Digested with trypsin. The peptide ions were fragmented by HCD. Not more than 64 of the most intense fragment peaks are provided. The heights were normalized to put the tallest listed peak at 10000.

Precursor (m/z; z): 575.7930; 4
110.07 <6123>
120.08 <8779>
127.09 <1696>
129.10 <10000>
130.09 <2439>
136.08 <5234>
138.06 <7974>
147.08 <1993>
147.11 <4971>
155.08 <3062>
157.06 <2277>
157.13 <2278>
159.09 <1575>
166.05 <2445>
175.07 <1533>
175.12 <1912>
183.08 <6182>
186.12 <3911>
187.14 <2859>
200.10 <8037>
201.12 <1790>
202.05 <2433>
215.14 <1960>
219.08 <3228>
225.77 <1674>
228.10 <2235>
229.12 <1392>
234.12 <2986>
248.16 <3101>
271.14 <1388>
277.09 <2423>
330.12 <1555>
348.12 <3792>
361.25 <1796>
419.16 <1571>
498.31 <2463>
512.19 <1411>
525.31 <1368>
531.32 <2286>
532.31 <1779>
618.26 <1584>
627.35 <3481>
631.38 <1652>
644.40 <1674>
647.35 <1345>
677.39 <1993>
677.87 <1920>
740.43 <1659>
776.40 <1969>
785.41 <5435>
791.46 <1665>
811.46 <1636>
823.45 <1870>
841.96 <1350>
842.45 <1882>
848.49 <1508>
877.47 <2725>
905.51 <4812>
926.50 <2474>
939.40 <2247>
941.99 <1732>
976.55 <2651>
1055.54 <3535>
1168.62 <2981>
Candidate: AQAM(ox)EAISEGKLEDAIEHLTK
Match confidence: 0.99
Modified residues: oxidation on M4
Chemical formula: C97H162N26O36S
Share of listed intensity explained: 47%
Ion assignments: 110.07 [H immonium], 129.10 [y1-18], 130.09 [y1-17], 147.11 [y1], 183.08 [b2-17], 200.10 [b2], 248.16 [y2], 271.14 [b3], 330.12 [int AM(ox)E-18], 348.12 [int AM(ox)E], 361.25 [y3], 419.16 [int AM(ox)EA], 498.31 [y4], 618.26 [b6], 627.35 [y5], 740.43 [y6], 776.40 [y14-18(2+)], 785.41 [y14(2+)], 811.46 [y7], 841.96 [y15(2+)], 842.45 [y15(2+) iso1], 877.47 [y16(2+)], 926.50 [y8], 941.99 [y17(2+)], 1055.54 [y9], 1168.62 [y10]